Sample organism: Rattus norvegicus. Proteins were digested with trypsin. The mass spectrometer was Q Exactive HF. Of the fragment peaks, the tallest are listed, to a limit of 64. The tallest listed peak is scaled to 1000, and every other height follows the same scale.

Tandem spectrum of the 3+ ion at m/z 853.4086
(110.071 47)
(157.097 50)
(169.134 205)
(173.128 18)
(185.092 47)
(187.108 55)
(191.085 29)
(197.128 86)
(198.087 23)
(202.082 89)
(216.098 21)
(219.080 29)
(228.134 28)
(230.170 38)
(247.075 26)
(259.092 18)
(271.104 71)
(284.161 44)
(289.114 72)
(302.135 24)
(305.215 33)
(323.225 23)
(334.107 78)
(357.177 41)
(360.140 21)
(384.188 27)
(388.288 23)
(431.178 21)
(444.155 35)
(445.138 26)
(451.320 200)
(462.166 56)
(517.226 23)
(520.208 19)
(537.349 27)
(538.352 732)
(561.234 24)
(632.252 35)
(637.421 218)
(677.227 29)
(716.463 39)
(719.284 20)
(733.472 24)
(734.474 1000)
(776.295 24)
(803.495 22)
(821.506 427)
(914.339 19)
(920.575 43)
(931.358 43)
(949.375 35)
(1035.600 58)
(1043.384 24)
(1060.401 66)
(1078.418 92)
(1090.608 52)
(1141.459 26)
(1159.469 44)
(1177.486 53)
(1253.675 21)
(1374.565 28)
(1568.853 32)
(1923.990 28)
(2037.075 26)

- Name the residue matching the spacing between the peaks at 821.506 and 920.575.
  Gap: 99.069 | Match: valine (V) | Residue mass: 99.068

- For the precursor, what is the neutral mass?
  2557.204 Da; that is (m/z − 1.00728) times 3.

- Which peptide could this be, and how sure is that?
  SNSLDDSTEEVQSMDVSPVSK(tmtpro)
ID confidence: 0.99

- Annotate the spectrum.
  int SP-CO = 157.097; int PV-CO = 169.134; int SP = 185.092; int VS = 187.108; int SM-CO = 191.085; int PV = 197.128; int QS-H2O = 198.087; b_2 = 202.082; int QS = 216.098; int SM = 219.080; int VQ = 228.134; int MD = 247.075; int EE = 259.092; b_3-H2O = 271.104; int VSP = 284.161; b_3 = 289.114; int DVS = 302.135; tag ion = 305.215; int SMD = 334.107; int EVQ = 357.177; int TEE = 360.140; b_4-H2O = 384.188; int SLDD = 431.178; y_1 = 451.320; int QSMD = 462.166; b_5 = 517.226; y_2 = 538.352; b_6 = 632.252; y_3 = 637.421; y_4-H2O = 716.463; b_7 = 719.284; y_4 = 734.474; y_5-H2O = 803.495; y_5 = 821.506; y_6 = 920.575; b_9-H2O = 931.358; b_9 = 949.375; y_7 = 1035.600; b_10-H2O = 1060.401; b_10 = 1078.418; b_11-H2O = 1159.469; b_11 = 1177.486; y_9 = 1253.675; b_13-H2O = 1374.565

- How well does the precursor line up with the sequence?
  Error in ppm: +0.5 (calculated m/z 853.4081).

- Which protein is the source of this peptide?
  MAP7 domain-containing protein 2 (Map7d2, D4A4L4), residues 665 to 685.

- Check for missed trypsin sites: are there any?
  Missed cleavages: none.